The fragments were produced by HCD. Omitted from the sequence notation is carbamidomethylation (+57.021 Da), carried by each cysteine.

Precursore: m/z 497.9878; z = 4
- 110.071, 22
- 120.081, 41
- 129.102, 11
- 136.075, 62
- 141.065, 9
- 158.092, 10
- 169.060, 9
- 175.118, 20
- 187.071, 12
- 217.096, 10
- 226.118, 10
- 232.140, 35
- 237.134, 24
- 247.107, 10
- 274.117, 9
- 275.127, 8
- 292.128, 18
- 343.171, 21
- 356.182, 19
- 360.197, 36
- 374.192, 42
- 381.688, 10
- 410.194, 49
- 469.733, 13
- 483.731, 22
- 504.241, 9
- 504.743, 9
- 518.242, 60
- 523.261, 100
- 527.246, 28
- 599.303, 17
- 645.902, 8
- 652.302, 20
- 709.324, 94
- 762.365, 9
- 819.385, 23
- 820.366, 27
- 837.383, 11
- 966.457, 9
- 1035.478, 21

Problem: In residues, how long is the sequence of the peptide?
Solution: The peptide has 17 residues.

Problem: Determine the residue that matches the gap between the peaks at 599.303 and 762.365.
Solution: The spacing of 163.062 matches tyrosine (Y), whose residue mass is 163.063.

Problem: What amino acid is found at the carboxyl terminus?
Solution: Arginine, symbol R.

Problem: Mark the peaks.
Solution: 175.12 y1; 232.14 y2; 360.20 y3; 523.26 y4; 652.30 y5; 709.32 y6; 837.38 y7; 237.13 b2; 374.19 b3; 599.30 b5; 762.37 b6; 381.69 b6++; 819.39 b7; 410.19 b7++; 966.46 b8; 483.73 b8++; 527.25 b9++; 158.09 y1-NH3; 343.17 y3-NH3; 356.18 b3-H2O; 1035.48 b9-H2O; 518.24 b9-H2O++; 169.06 int. GE-H2O; 187.07 int. GE; 226.12 int. PQ; 275.13 int. HH; 292.13 int. QY; 110.07 imm. H; 120.08 imm. F; 136.08 imm. Y

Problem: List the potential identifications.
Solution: VHHPQYGFSVQGEYQGR (0.99)